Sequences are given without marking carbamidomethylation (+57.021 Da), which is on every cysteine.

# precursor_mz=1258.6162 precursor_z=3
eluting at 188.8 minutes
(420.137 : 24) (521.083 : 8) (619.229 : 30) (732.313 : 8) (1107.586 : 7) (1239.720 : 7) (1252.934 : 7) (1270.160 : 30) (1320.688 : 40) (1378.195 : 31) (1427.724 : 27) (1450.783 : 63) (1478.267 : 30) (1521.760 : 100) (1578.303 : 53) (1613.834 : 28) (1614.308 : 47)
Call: CMQQALSTVDTPIDYLNTHGTSTPVGDVAEIKGVR
Probability correct: 0.90
Molecular formula: C160H261N45O56S2
Theoretical neutral mass: 3772.8400 Da
Precursor mass error: -3.5 ppm
Matched intensity: 78%
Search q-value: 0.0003
Taxon: Pseudomonas putida
Matched peaks: 420.137 b3 | 619.229 b5 | 732.313 b6 | 1107.586 y21^2 | 1239.720 y12 | 1252.934 p-NH3^3 | 1270.160 y24^2 | 1320.688 y25^2 | 1378.195 y26^2 | 1427.724 y27^2 | 1478.267 y28^2 | 1521.760 y29^2 | 1578.303 y30^2 | 1613.834 y31^2

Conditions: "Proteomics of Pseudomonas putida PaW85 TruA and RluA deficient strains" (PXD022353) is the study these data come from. The sample analysed here came from Pseudomonas putida KT2440. Conditions of this sample: strain: PaW85 (KT2440 isogenic); material: whole cells; genotype: truA deletion; medium: M9 glucose + casamino acids; time: mid-log phase. Proteolysis: trypsin. Which instrument? LTQ Orbitrap XL.